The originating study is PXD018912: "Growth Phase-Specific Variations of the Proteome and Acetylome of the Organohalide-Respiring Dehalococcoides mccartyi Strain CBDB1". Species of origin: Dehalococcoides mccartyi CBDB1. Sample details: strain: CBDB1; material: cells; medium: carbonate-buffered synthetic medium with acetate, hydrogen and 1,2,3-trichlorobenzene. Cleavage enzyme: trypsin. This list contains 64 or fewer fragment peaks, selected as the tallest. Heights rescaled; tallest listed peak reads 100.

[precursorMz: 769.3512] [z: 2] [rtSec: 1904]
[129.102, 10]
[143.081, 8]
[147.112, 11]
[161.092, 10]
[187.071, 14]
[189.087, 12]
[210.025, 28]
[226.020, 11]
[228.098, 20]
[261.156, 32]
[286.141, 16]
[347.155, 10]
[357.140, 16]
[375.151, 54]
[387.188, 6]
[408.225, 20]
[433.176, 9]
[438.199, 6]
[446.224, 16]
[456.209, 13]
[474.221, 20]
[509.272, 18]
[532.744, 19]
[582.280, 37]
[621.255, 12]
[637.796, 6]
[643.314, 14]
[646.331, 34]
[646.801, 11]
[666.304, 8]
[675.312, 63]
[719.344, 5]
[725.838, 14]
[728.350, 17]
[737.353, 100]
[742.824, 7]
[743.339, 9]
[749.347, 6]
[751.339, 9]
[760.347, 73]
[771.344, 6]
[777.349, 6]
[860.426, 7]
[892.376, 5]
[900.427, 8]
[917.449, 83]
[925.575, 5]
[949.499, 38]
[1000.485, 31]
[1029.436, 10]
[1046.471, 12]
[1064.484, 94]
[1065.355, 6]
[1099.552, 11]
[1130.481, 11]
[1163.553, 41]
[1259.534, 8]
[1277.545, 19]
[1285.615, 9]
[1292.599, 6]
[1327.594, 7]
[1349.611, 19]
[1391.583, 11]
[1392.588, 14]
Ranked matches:
1) STGEVM[+15.9949]GVDHTFNK (99%)
Modifications: oxidation on M6 | Chemical formula: C64H100N18O24S | Theoretical neutral mass: 1536.6879 Da | Matched intensity: 88% | Bonds covered: 13 of 13 | Observed mass: 1536.688 Da
Peak labels: 737.353 [precursor-CH4SO^2], 1064.484 [y9], 917.449 [y8], 760.347 [precursor-H2O^2], 675.312 [y12^2], 375.151 [b4], 1163.553 [y10], 582.280 [y10^2], 646.331 [y5], 261.156 [y2], 1000.485 [y9-CH4SO], 474.221 [b5], 228.098 [b3-H2O], 408.225 [y3], 1277.545 [b12], 1349.611 [y12], 532.744 [y9^2], 509.272 [y4], 357.140 [b4-H2O], 446.224 [a5], 286.141 [int(GEV)], 187.071 [int(GE)], 725.838 [y13^2], 1392.588 [b13 isotope], 643.314 [y12-CH4SO^2], 456.209 [b5-H2O], 1046.471 [y9-H2O], 189.087 [b2], 621.255 [b6], 1130.481 [b11], 1099.552 [y10-CH4SO], 1391.583 [b13], 147.112 [y1], 646.801 [y11^2], 129.102 [y1-H2O], 347.155 [a4], 161.092 [a2], 1029.436 [b10], 433.176 [int(GEVM[+15.9949])], 1285.615 [y12-CH4SO], 900.427 [y8-NH3], 666.304 [y12-H2O^2], 1259.534 [b12-H2O], 860.426 [y7], 1327.594 [b13-CH4SO], 777.349 [b8], 749.347 [a8], 387.188 [int(TGEV)], 637.796 [y11-H2O^2], 1292.599 [y11], 892.376 [b9]